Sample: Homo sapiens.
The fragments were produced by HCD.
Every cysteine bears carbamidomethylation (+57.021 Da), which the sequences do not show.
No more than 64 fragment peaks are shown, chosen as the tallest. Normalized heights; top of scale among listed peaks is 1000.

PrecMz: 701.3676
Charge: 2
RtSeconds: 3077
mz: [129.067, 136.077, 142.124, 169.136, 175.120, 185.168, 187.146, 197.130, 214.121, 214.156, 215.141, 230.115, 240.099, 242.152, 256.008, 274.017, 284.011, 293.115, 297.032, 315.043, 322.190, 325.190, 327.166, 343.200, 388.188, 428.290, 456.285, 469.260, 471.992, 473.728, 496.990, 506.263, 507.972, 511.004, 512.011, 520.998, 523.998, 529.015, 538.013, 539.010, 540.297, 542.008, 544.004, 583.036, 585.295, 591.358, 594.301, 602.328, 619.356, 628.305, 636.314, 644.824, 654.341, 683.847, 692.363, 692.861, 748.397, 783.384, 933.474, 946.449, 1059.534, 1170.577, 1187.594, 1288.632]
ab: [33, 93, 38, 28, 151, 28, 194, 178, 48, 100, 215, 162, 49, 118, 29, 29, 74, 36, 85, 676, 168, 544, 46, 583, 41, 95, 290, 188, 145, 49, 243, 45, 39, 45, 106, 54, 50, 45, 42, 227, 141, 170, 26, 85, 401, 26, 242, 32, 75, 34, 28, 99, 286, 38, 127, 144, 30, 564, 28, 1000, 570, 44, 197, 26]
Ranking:
- LTQLYENAFFR - very high
Modifications: none
Backbone bonds with an ion: 10 of 10
Species: Homo sapiens
Precursor neutral mass: 1400.721 Da
Order taken from the database: none
Annotated peaks:
136.077 → immonium Y
175.120 → y1
187.146 → a2
197.130 → b2-H2O
214.156 → int QL-CO
215.141 → b2
230.115 → int TQ
242.152 → int QL
293.115 → int YE
322.190 → y2
325.190 → b3-H2O
343.200 → b3
428.290 → a4
456.285 → b4
469.260 → y3
473.728 → y7^2
506.263 → int TQLY
540.297 → y4
585.295 → y9-H2O^2
591.358 → a5
594.301 → y9^2
602.328 → b5-NH3
619.356 → b5
636.314 → y10-NH3^2
644.824 → y10^2
654.341 → y5
692.363 → p-H2O^2
692.861 → p-NH3^2
748.397 → b6
783.384 → y6
933.474 → b8
946.449 → y7
1059.534 → y8
1170.577 → y9-NH3
1187.594 → y9
1288.632 → y10